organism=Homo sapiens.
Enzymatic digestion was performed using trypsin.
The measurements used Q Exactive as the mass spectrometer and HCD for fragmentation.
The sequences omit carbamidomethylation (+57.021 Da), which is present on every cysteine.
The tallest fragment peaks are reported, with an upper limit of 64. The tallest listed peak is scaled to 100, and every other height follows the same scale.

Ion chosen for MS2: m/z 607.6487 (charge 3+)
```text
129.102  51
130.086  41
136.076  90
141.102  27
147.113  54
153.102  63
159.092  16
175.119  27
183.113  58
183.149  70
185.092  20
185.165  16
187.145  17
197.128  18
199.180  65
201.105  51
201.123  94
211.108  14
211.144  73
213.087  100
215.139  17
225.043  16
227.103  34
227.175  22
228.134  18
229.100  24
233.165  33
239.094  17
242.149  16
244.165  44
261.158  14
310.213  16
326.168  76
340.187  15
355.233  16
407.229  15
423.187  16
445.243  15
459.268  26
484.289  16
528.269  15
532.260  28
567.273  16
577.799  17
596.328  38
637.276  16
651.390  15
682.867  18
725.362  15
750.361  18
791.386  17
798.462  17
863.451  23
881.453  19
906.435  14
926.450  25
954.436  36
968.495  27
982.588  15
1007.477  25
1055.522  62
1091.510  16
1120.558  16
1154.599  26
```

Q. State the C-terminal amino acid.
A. R (arginine).

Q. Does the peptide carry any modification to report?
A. Negative.

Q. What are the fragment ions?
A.
ion	m/z
y1 +R	175.119
y4 +GNL	459.268
y5 +H	596.328
y6 +E	725.362
y8 +GV	881.453
y9 +S	968.495
y10 +S	1055.522
y10^2	528.269
y11 +V	1154.599
y11^2	577.799
y13^2 +PL	682.867
b3 +DIP	326.168
y8-H2O	863.451
b2-H2O	211.108
a2	201.123
internal-PLV	310.213

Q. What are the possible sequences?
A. DIPMPLVSSGVEHGNLR
Match confidence: very strong
Next best: none in contention

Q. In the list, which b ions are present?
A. b3.

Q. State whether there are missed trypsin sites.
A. Missed sites: 0.

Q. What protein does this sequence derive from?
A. Elongator complex protein 3 (ELP3, Q9H9T3), residues 368 to 384.